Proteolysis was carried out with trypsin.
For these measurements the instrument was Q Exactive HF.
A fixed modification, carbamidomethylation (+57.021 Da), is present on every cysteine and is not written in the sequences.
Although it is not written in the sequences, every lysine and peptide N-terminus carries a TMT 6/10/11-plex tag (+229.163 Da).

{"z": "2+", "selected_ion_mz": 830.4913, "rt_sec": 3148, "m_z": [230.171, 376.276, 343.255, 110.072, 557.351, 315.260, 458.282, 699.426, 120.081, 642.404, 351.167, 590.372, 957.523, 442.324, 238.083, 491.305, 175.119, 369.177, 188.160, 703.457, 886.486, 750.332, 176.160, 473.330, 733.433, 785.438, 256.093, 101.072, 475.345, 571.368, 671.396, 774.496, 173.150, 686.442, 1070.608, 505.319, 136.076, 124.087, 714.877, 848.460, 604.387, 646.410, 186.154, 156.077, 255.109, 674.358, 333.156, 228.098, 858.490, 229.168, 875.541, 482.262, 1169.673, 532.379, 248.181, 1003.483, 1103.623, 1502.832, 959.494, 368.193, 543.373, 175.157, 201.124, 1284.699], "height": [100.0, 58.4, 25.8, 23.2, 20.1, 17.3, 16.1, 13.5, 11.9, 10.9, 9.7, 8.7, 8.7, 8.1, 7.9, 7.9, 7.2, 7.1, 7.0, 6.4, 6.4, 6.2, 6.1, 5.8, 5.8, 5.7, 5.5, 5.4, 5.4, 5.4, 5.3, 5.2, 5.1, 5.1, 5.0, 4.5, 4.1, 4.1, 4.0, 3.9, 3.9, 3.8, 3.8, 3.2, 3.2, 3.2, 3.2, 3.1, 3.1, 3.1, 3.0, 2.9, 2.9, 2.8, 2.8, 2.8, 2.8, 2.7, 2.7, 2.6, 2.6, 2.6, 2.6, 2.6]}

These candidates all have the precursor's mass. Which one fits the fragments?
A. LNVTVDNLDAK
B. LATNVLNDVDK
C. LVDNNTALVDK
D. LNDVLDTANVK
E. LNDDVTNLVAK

Answer: C
Matched b and y ion counts: 3 for A, 7 for B, 17 for C, 5 for D and 3 for E.

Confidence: 99%
Explained peaks:
230.171 tag ion
315.260 a(1)
343.255 b(1)
376.276 y(1)
442.324 b(2)
491.305 y(2)
557.351 b(3)
590.372 y(3)
671.396 b(4)
703.457 y(4)
774.496 y(5)
785.438 b(5)
858.490 a(6)
875.541 y(6)
886.486 b(6)
957.523 b(7)
1070.608 b(8)
1103.623 y(8)
1169.673 b(9)
1284.699 b(10)